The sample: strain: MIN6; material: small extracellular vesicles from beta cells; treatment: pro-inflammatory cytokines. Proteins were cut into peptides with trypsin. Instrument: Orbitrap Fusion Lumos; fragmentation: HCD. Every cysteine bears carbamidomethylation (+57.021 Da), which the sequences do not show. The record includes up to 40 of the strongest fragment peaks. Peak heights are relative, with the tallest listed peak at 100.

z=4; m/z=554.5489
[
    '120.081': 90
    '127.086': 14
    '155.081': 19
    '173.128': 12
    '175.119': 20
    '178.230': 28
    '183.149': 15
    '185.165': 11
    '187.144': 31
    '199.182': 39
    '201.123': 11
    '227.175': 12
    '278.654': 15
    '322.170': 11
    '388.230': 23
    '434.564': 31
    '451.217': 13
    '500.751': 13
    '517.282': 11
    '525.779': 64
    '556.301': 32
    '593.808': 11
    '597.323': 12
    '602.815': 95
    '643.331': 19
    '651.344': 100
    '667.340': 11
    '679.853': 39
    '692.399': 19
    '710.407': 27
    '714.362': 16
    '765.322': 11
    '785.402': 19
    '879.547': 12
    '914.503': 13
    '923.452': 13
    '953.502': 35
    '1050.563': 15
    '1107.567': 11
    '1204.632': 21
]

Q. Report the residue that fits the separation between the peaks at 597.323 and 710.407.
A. Delta = 113.084; match: leucine or isoleucine (L/I) (residue mass 113.084).

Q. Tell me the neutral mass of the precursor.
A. First m/z − 1.00728, then × 4: 2214.166 Da.

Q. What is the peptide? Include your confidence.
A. LLN(+0.98)GTPLFGPPGPPAAASPFHR [strong]

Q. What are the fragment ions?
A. 120.081: imm(F), 127.086: int. GP-CO, 155.081: int. GP, 175.119: y1, 199.182: a2, 227.175: b2, 278.654: y4(2+), 322.170: y5(2+), 434.564: y13(3+), 525.779: y10(2+), 556.301: y4, 593.808: y12-H2O(2+), 597.323: b6, 602.815: y12(2+), 643.331: y5, 651.344: y13(2+), 679.853: y14(2+), 692.399: b7-H2O, 710.407: b7, 714.362: y6, 785.402: y7, 914.503: b9, 953.502: y9, 1050.563: y10, 1107.567: y11, 1204.632: y12

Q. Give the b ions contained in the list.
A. b2, b6, b7 and b9.